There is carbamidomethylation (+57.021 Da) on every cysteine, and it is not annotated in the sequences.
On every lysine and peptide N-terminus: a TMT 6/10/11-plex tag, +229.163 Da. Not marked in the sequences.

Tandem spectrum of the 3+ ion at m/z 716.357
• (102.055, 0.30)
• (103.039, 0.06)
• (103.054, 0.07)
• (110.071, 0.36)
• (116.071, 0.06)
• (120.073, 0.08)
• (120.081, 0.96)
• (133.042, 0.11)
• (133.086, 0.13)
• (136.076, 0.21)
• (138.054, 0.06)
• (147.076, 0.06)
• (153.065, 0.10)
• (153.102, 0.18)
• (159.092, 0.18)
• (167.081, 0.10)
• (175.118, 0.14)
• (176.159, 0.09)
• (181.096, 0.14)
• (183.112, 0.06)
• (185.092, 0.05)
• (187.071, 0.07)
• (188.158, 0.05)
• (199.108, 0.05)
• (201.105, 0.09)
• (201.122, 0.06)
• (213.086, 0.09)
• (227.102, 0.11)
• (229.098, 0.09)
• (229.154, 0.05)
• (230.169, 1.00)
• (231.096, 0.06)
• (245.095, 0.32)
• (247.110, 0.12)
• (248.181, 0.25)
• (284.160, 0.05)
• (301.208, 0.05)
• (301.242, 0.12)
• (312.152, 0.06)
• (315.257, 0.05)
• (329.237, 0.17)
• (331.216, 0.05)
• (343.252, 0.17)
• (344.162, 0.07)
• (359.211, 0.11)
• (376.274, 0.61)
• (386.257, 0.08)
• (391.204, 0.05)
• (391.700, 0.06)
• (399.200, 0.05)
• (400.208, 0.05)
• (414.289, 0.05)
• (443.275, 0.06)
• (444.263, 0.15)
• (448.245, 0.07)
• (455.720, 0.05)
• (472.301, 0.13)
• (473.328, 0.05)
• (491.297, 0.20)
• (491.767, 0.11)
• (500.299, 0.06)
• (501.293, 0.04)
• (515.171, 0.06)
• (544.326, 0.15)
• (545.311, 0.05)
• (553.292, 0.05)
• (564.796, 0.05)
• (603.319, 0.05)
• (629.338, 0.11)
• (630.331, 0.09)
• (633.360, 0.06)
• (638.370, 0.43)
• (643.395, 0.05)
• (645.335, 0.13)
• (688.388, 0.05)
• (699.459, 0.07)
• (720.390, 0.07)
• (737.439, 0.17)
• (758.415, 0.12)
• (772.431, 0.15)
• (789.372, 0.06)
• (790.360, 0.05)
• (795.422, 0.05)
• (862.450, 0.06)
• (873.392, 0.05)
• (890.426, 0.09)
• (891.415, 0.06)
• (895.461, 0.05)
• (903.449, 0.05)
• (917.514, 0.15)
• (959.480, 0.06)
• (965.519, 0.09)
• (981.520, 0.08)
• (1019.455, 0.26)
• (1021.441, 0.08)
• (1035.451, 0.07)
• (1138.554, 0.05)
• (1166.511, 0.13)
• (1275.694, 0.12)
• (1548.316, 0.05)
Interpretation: VNGECTEFPM(+15.99)VFDK
Estimated confidence: 95%
Modified residues: oxidation on M10
Explained intensity: 43%
Cleavages seen: 12 of 13
Organism: Equus caballus
Precursor neutral mass: 2146.049 Da
Stretches of unproven order: P9-M10
Fragment annotation:
102.055	E immonium
120.081	F immonium
133.042	C(cam) immonium
230.169	tag ion
301.242	a1
329.237	b1
344.162	int PM(+15.99)V
376.274	y1
443.275	b2
472.301	a3
491.297	y2
500.299	b3
564.796	y7 2+
629.338	b4
638.370	y3
737.439	y4
789.372	b5
873.392	b6-NH3
890.426	b6
981.520	y6
1019.455	b7
1166.511	b8

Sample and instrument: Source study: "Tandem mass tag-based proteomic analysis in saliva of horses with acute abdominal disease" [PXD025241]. In terms of species, the sample is from Equus caballus. Sample details: material: saliva; mixed conditions: acute abdominal disease and healthy horses with pooled internal standard. The digesting enzyme was trypsin. Note that the instrument was Q Exactive Plus.